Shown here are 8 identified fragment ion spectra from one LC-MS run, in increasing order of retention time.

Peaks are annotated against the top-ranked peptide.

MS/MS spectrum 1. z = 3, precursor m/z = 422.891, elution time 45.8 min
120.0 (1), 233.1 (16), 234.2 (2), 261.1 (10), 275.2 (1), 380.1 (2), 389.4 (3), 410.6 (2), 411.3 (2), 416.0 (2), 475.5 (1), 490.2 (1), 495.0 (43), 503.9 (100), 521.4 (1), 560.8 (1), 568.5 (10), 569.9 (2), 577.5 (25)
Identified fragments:
a2: 233.1
b2: 261.1
y6 2+: 389.4
b5: 490.2
y9-H2O 2+: 495.0
y9 2+: 503.9
y10-H2O 2+: 568.5
y10 2+: 577.5
Possible identities:
1. LFGGDIDKHHK, probability 0.99

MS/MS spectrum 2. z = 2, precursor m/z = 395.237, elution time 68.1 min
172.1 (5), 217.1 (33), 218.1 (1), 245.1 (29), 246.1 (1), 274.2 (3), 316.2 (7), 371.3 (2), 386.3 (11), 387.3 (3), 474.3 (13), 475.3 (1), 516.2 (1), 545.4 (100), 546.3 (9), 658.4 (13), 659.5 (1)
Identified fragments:
a2: 217.1
b2: 245.1
y2: 274.2
b3: 316.2
p-H2O 2+: 386.3
y4: 474.3
y4 isotope: 475.3
b5: 516.2
y5: 545.4
y5 isotope: 546.3
y6: 658.4
y6 isotope: 659.5
Possible identities:
1. MLASLVR, probability 0.99

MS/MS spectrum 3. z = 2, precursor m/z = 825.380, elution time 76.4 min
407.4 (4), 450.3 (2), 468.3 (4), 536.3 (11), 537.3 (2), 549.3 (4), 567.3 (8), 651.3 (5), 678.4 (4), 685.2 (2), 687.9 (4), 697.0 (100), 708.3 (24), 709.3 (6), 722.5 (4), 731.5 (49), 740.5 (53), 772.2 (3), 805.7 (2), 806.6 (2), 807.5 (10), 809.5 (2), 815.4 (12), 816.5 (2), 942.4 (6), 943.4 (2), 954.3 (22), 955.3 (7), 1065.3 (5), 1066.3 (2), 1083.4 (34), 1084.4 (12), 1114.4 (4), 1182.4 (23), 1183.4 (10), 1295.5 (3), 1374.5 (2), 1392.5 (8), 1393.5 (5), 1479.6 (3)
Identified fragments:
y3: 407.4
b5-H2O: 450.3
b5: 468.3
y4: 536.3
y4 isotope: 537.3
b6-H2O: 549.3
b6: 567.3
y5: 651.3
b7-H2O: 678.4
y12 2+: 697.0
y6: 708.3
y6 isotope: 709.3
y13-H2O 2+: 731.5
y13 2+: 740.5
b8-H2O: 809.5
b9: 942.4
b9 isotope: 943.4
y8: 954.3
y8 isotope: 955.3
y9-H2O: 1065.3
y9: 1083.4
y9 isotope: 1084.4
b11: 1114.4
y10: 1182.4
y10 isotope: 1183.4
y11: 1295.5
y12: 1392.5
y12 isotope: 1393.5
y13: 1479.6
Possible identities:
1. VASPIVEMDGDEMTR, probability 0.99

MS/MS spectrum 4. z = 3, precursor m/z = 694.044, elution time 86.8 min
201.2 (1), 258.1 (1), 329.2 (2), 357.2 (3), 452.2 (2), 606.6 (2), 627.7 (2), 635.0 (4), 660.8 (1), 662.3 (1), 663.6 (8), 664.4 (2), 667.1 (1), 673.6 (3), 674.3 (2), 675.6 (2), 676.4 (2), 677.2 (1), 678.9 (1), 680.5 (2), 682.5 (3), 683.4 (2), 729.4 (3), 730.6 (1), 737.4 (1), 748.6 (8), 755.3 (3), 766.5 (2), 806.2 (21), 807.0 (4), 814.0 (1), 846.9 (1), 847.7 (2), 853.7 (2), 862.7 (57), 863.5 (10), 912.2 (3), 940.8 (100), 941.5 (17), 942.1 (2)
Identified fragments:
a4: 329.2
b4: 357.2
y19 3+: 627.7
y12 2+: 635.0
y13 2+: 663.6
b7-H2O: 680.5
y15 2+: 748.6
b8: 755.3
y16 2+: 806.2
y17 2+: 862.7
y18 2+: 912.2
y19 2+: 940.8
Possible identities:
1. TVGVIDLGGGSVQMAYAVSKK, probability 0.90

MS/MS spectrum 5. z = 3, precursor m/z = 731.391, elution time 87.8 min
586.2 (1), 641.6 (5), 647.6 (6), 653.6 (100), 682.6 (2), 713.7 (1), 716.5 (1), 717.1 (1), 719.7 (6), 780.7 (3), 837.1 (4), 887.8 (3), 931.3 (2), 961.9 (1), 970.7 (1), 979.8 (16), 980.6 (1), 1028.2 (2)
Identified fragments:
y18 3+: 653.6
y14 2+: 780.7
y15 2+: 837.1
y16 2+: 887.8
y17 2+: 931.3
y18 2+: 979.8
Possible identities:
1. FSPSTLQPTIVSASWDKTVK, probability 0.90

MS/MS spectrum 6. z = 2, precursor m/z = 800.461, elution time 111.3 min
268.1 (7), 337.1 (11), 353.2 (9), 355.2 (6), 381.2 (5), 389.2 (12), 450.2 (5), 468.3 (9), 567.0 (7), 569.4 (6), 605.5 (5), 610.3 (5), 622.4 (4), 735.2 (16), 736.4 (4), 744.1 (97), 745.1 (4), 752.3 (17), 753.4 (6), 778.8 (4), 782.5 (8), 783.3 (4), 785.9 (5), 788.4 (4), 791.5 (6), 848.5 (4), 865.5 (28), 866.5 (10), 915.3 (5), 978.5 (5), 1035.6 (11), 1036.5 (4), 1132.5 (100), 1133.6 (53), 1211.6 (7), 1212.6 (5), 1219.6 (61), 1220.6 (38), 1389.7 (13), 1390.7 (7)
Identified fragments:
b3: 268.1
a4: 353.2
b4: 381.2
y3: 389.2
b5-H2O: 450.2
b5: 468.3
y10 2+: 567.0
y11 2+: 610.3
b7: 622.4
y6-NH3 or b8: 735.2
y14 2+: 744.1
y6: 752.3
y6 isotope: 753.4
p-H2O 2+: 791.5
b9: 848.5
y7: 865.5
y7 isotope: 866.5
y8: 978.5
y9: 1035.6
y9 isotope: 1036.5
y10: 1132.5
y10 isotope: 1133.6
b12: 1211.6
b12 isotope: 1212.6
y11: 1219.6
y11 isotope: 1220.6
y13: 1389.7
y13 isotope: 1390.7
Possible identities:
1. IPGISPGIIFTDITR, probability 0.99

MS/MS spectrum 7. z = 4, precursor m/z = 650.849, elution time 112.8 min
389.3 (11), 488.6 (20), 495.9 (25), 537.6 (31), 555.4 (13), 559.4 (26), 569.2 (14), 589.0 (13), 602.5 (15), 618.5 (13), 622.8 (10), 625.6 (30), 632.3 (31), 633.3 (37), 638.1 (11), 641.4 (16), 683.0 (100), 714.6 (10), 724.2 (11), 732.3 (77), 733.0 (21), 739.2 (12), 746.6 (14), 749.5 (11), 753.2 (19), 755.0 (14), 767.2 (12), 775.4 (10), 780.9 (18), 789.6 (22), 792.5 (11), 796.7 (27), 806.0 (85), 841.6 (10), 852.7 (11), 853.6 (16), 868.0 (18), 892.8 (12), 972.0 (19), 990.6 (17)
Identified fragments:
b3: 389.3
b8 2+: 495.9
y14 3+: 537.6
y5: 559.4
y11 2+: 625.6
b5: 633.3
y6-NH3: 641.4
y12 2+: 683.0
y13 2+: 732.3
y14 2+: 806.0
b14 2+: 841.6
b16 2+: 972.0
b8: 990.6
Possible identities:
1. LFKPFDELFVDSKDFNVEALVK, probability 0.99

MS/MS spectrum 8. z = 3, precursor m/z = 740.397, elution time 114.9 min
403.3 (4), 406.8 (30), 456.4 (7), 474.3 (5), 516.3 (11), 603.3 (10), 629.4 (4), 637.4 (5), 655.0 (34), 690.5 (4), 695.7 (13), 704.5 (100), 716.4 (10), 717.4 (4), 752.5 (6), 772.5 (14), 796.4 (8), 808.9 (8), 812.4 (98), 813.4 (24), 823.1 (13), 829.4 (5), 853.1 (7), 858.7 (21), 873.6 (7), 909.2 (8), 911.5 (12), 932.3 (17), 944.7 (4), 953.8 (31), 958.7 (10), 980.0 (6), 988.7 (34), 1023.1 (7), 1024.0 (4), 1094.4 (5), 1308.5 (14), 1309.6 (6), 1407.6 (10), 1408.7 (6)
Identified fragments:
y7 2+: 406.8
y8 2+: 456.4
b6: 637.4
b12 2+: 655.0
b13-H2O 2+ or b13-NH3 2+: 695.7
b13 2+: 704.5
y7: 812.4
y7 isotope: 813.4
y8: 911.5
y17 2+: 953.8
b18 2+: 988.7
b10: 1094.4
b12: 1308.5
b12 isotope: 1309.6
b13: 1407.6
b13 isotope: 1408.7
Possible identities:
1. SLIPLLEQAEDVVPDDLQPK, probability 0.90

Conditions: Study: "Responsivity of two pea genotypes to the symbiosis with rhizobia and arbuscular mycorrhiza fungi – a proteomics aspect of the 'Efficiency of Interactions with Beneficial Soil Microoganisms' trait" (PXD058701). Origin (species): Lathyrus oleraceus. The study compares root proteome responses of a highly symbiotically responsive pea genotype (k-8274) and a low-responsive genotype (k-3358) grown in non-sterile soil. Plants were left uninoculated, given mineral nitrogen, inoculated with rhizobia, or co-inoculated with rhizobia and arbuscular mycorrhizal fungi, and roots were harvested after four weeks. This deposit holds only a subset of runs (control and rhizobia plus AMF). Roots ground frozen, phenol extraction with methanol/ammonium acetate precipitation, TCEP/iodoacetamide, trypsin digestion, C18 stage-tip cleanup; label-free nanoLC (PepMap C18) DDA on LTQ-Orbitrap XL. Sample details: strain: k-3358 (low responsive); material: root; treatment: non-inoculated control; time: 4 weeks growth; medium: non-sterile soil. The protease used was trypsin. Fragmented using CID. Low-resolution MS/MS; allow 0.5 m/z on fragment masses.